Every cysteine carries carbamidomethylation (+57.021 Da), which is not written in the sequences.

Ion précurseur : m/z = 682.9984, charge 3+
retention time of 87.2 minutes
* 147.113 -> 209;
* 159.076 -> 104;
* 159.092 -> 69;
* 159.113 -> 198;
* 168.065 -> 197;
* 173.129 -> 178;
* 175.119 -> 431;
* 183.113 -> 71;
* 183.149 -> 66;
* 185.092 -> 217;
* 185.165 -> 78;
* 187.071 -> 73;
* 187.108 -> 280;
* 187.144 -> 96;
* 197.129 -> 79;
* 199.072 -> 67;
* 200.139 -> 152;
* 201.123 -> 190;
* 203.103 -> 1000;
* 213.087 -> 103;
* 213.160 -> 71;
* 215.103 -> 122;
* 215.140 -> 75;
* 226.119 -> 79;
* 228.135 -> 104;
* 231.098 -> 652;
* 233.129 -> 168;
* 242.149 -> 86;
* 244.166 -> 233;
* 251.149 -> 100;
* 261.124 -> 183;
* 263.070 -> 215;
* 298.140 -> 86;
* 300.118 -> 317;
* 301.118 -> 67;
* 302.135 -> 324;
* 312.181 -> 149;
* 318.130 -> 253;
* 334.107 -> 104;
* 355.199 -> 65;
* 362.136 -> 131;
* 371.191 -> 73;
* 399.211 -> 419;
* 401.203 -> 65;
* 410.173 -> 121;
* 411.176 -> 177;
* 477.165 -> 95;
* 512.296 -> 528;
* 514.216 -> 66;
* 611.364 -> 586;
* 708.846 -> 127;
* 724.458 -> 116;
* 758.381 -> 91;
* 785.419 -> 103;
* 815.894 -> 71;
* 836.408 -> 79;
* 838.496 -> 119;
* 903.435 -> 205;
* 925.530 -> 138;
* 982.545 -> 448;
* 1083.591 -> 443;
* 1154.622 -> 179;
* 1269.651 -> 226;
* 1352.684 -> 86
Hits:
  TESVDVM[+15.9949]DATGSNIVLSHR [99%]
Mods: oxidation on M7; Error: +2.2 ppm; Matched intensity: 75%; Cleavages seen: 17 of 18; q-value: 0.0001; Source protein: NADH-ubiquinone oxidoreductase 75 kDa subunit, mitochondrial (nuo-5, Q9N4Y8); Residues: 251-269; Organism: Caenorhabditis elegans; Neutral mass: 2045.973 Da; Residues whose order the peaks leave open: T1-E2
Fragment ions: 159.076 internal TG | 159.113 internal SV-28 | 173.129 internal LS-28 | 175.119 y1 | 183.113 internal LS-18 | 185.165 internal IV-28 | 187.071 internal DA | 187.108 internal SV | 200.139 internal NI-28 | 201.123 internal LS | 203.103 a2 | 213.087 b2-18 | 213.160 internal IV | 215.103 internal VD | 228.135 internal NI | 231.098 b2 | 263.070 internal M[+15.9949]D | 300.118 b3-18 | 302.135 internal SVD | 312.181 y2 | 318.130 b3 | 334.107 internal M[+15.9949]DA | 362.136 internal DVM[+15.9949] | 399.211 y3 | 401.203 internal SVDV | 477.165 internal DVM[+15.9949]D | 512.296 y4 | 514.216 b5-18 | 611.364 y5 | 708.846 y13^2+ | 724.458 y6 | 758.381 y14^2+ | 815.894 y15^2+ | 838.496 y7 | 925.530 y8 | 982.545 y9 | 1083.591 y10 | 1154.622 y11 | 1269.651 y12

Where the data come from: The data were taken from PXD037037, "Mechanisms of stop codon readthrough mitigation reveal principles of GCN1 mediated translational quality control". Species listed for the study: Caenorhabditis elegans and Homo sapiens. Digestion: trypsin. The instrument in this experiment was Q Exactive HF; ions were fragmented by HCD.